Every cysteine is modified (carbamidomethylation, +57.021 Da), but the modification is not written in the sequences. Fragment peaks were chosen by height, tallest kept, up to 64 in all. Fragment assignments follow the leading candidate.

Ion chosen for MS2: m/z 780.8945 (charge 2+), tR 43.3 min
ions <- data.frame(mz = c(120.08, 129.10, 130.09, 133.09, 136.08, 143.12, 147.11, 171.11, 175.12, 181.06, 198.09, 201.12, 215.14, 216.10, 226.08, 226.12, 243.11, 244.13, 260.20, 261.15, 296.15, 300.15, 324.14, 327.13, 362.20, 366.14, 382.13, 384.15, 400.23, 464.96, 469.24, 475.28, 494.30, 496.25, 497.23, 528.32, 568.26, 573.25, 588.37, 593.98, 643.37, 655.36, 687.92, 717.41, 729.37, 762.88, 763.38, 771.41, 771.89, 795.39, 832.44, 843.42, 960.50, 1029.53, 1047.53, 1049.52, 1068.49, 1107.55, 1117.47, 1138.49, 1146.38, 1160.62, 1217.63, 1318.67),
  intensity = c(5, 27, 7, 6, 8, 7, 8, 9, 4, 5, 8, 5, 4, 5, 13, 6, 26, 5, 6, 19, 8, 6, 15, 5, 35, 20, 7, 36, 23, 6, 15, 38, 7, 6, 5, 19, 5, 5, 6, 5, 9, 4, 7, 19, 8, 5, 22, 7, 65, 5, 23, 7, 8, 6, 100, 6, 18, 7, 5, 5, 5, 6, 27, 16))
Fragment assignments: 147.11 [y1] | 261.15 [y2] | 362.20 [y3] | 475.28 [y4] | 588.37 [y5] | 717.41 [y6] | 832.44 [y7] | 960.50 [y8] | 1047.53 [y9] | 1160.62 [y10] | 1217.63 [y11] | 1318.67 [y12] | 243.11 [b2] | 129.10 [y1-18] | 130.09 [y1-17] | 244.13 [y2-17] | 1029.53 [y9-18] | 226.08 [b2-17] | 327.13 [b3-17] | 384.15 [b4-17] | 496.25 [b5-18] | 497.23 [b5-17] | 1068.49 [b10-18] | 771.89 [precursor-18^2] | 143.12 [int(GI-28)] | 171.11 [int(GI)] | 198.09 [int(NT-18)] | 201.12 [int(IS)] | 215.14 [int(LT)] | 216.10 [int(NT)]
Putative peptide: QNTGISQDEILTNK
Confidence in the match: secure
Competing matches: none
Formula: C64H109N19O26
Theoretical neutral mass: 1559.7791 Da
Intensity explained: 66%
Backbone bonds with an ion: 12 of 13
Measured neutral mass: 1559.774 Da

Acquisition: The biological source of the sample is Homo sapiens. Precursor fragmentation: HCD.